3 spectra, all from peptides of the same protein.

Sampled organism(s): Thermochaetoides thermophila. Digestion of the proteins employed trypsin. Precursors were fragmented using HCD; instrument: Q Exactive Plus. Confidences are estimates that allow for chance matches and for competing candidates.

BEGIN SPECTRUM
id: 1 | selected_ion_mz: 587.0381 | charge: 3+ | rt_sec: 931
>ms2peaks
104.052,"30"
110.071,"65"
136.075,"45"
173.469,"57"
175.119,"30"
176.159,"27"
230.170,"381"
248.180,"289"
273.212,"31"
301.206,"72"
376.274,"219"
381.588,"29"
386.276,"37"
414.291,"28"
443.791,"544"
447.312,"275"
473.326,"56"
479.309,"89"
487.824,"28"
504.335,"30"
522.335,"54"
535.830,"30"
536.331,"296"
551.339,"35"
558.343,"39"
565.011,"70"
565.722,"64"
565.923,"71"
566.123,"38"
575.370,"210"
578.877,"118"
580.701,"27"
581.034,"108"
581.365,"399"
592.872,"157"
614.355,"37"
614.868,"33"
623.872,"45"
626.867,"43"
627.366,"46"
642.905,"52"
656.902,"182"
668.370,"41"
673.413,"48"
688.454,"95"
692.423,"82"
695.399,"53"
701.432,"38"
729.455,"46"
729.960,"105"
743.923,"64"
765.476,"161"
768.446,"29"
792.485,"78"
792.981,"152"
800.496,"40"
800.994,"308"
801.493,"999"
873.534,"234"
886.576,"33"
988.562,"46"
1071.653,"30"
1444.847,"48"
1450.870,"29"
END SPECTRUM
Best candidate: (+229.16)-ALK(+229.16)DANLQAK(+229.16) [0.99]
Peak labels: 376.274 -> y1; 447.312 -> y2; 575.370 -> y3; 688.454 -> y4; 873.534 -> y6; 988.562 -> y7; 673.413 -> y8++; 729.960 -> y9++; 301.206 -> b1; 414.291 -> b2; 386.276 -> b3++; 886.576 -> b4; 443.791 -> b4++; 479.309 -> b5++; 1071.653 -> b6; 536.331 -> b6++; 592.872 -> b7++; 656.902 -> b8++; 692.423 -> b9++; 558.343 -> y3-NH3; 273.212 -> a1; 581.034 -> prec-H2O+++; 581.365 -> prec-NH3+++; 230.170 -> intact tag

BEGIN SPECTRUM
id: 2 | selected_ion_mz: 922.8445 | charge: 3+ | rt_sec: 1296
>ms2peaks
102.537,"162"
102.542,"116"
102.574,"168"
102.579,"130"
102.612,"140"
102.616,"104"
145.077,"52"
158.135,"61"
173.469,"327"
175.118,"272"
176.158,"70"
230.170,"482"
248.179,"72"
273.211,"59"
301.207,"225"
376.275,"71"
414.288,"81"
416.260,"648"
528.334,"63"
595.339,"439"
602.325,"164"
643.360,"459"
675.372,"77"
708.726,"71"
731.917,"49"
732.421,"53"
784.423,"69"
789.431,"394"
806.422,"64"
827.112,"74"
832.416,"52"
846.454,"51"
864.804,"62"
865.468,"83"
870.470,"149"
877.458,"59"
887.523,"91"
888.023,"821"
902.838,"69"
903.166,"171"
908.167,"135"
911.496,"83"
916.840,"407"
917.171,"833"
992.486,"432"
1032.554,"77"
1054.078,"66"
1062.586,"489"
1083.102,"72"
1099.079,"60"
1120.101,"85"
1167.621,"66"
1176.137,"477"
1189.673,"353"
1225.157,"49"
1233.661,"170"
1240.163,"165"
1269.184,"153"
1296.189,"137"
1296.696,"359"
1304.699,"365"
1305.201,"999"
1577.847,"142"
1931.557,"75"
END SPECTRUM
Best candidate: (+229.16)-ALNDYADK(+229.16)LDK(+229.16)TEADQIR [0.99]
Peak labels: 175.118 -> y1; 416.260 -> y3; 602.325 -> y5; 832.416 -> y7; 1189.673 -> y8; 595.339 -> y8++; 1304.699 -> y9; 888.023 -> y11++; 1062.586 -> y14++; 1120.101 -> y15++; 1233.661 -> y17++; 301.207 -> b1; 414.288 -> b2; 528.334 -> b3; 643.360 -> b4; 806.422 -> b5; 877.458 -> b6; 992.486 -> b7; 675.372 -> b8++; 731.917 -> b9++; 1577.847 -> b10; 789.431 -> b10++; 1083.102 -> b13++; 1176.137 -> b15++; 1240.163 -> b16++; 1296.696 -> b17++; 1054.078 -> y14-NH3++; 1225.157 -> y17-NH3++; 1167.621 -> b15-NH3++; 273.211 -> a1; 916.840 -> prec-H2O+++; 917.171 -> prec-NH3+++; 230.170 -> intact tag; 732.421 -> b9++ isotope

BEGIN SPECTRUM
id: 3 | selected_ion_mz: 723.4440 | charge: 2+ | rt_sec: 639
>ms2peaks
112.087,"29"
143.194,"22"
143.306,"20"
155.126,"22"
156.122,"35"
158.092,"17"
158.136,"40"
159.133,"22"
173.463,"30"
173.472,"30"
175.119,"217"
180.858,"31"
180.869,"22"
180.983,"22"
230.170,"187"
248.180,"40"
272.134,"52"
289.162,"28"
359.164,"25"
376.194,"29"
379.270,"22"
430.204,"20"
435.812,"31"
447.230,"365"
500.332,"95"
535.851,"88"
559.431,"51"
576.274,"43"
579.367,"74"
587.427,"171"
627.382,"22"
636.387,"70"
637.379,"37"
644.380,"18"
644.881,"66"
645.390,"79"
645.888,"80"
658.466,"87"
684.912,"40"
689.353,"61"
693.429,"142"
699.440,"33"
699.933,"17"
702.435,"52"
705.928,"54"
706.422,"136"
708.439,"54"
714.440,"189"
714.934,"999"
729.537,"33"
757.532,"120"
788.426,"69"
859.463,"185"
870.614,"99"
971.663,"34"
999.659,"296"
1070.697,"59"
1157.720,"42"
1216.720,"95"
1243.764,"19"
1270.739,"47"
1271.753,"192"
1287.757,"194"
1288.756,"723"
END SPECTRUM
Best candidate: (+229.16)-K(+229.16)AVIEASNR [0.99]
Peak labels: 175.119 -> y1; 289.162 -> y2; 376.194 -> y3; 447.230 -> y4; 576.274 -> y5; 689.353 -> y6; 788.426 -> y7; 859.463 -> y8; 587.427 -> b1; 658.466 -> b2; 757.532 -> b3; 870.614 -> b4; 435.812 -> b4++; 999.659 -> b5; 500.332 -> b5++; 1070.697 -> b6; 535.851 -> b6++; 1157.720 -> b7; 579.367 -> b7++; 636.387 -> b8++; 158.092 -> y1-NH3; 272.134 -> y2-NH3; 359.164 -> y3-NH3; 430.204 -> y4-NH3; 627.382 -> b8-H2O++; 559.431 -> a1; 729.537 -> a3; 971.663 -> a5; 714.440 -> prec-H2O++; 714.934 -> prec-NH3++; 112.087 -> immonium R-NH3; 230.170 -> intact tag

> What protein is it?
Iron-sulfur cluster biogenesis chaperone, mitochondrial (CTHT_0033740, G0S5V3, Chaetomium thermophilum).

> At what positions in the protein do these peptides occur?
ALKDANLQAK (357-366), KAVIEASNR (564-572), ALNDYADKLDKTEADQIR (583-600).

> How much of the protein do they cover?
The protein has 663 residues and they cover 37 of them (6%).